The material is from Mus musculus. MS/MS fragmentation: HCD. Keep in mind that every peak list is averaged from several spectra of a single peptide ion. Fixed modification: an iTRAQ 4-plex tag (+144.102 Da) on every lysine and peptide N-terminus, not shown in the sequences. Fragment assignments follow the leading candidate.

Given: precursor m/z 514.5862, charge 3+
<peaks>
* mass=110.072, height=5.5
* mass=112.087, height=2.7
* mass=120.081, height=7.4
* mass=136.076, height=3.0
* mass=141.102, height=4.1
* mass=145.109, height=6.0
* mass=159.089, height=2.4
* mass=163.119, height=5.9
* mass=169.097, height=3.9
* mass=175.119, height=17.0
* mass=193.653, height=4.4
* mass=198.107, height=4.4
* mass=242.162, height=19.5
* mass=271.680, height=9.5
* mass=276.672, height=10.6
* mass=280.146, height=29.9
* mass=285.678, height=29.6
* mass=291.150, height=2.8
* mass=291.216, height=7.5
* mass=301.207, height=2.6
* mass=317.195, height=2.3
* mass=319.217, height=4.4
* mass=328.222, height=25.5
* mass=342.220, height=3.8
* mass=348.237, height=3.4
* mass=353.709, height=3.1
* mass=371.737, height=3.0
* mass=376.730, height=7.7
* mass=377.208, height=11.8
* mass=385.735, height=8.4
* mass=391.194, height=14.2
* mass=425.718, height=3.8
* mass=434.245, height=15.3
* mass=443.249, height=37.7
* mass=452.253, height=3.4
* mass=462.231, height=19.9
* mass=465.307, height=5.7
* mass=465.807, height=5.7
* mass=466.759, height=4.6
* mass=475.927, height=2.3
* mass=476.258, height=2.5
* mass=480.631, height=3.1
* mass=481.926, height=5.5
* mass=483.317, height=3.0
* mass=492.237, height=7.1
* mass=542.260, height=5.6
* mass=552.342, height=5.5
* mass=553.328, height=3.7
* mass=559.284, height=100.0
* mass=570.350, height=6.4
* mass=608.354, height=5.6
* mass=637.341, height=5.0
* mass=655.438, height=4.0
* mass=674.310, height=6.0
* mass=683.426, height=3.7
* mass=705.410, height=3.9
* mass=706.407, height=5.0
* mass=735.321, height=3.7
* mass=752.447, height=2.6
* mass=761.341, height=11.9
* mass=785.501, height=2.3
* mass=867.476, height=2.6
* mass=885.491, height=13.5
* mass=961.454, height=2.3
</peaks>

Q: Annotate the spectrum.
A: y1 175.119, y3 391.194, y4 462.231, y5 559.284, y5^2+ 280.146, y6 674.310, y7 761.341, y9 961.454, b1 301.207, b3^2+ 291.150, b7^2+ 492.237, y5-NH3 542.260, b3-H3PO4 483.317, b3-H3PO4^2+ 242.162, b4-H3PO4 570.350, b4-H3PO4^2+ 285.678, b5-H3PO4 683.426, b5-H3PO4^2+ 342.220, b6-H3PO4^2+ 385.735, b6-H2O^2+ 425.718, b7-H3PO4 885.491, b7-H3PO4^2+ 443.249, parent-H3PO4^3+ 481.926, int PA-CO 141.102, int PA 169.097, R-NH3 immonium 112.087, tag ion 145.109

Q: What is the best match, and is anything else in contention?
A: RLS(ph)SLSDPASER - 98%

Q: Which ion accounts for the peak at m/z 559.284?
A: Peak at m/z 559.284, assigned y5: the last 5 residues (PASER), charge 1+.